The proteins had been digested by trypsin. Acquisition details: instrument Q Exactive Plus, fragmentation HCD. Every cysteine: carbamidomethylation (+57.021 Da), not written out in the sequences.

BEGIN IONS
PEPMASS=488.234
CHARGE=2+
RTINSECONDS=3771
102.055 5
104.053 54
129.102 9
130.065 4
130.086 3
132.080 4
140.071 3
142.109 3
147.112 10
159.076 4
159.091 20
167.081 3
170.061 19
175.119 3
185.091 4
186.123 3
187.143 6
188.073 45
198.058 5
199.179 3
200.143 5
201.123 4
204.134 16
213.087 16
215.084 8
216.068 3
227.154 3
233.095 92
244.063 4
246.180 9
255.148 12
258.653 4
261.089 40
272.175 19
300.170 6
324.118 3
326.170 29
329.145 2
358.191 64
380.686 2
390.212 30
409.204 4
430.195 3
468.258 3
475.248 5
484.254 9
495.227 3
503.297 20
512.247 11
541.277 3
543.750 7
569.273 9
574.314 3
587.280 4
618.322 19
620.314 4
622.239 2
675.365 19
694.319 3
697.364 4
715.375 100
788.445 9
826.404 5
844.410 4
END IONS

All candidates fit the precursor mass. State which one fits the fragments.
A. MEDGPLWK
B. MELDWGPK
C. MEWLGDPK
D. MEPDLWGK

(D)

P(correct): 99%
Peak identities: {"y(1)": 147.11, "y(2)": 204.13, "y(3)": 390.21, "y(4)": 503.30, "y(5)": 618.32, "y(6)": 715.38, "y(6)^2+": 358.19, "y(7)": 844.41, "b(2)": 261.09, "y(1)-H2O": 129.10, "y(1)-NH3": 130.09, "y(2)-H2O": 186.12, "y(6)-H2O": 697.36, "y(7)-H2O": 826.40, "a(2)": 233.10, "int(PD-CO)": 185.09, "int(PD)": 213.09, "int(LW-CO)": 272.18, "int(LW)": 300.17, "int(PDL)": 326.17, "int(PDLW)": 512.25, "int(PDLWG)": 569.27, "immonium E": 102.06, "immonium M": 104.05, "immonium W": 159.09}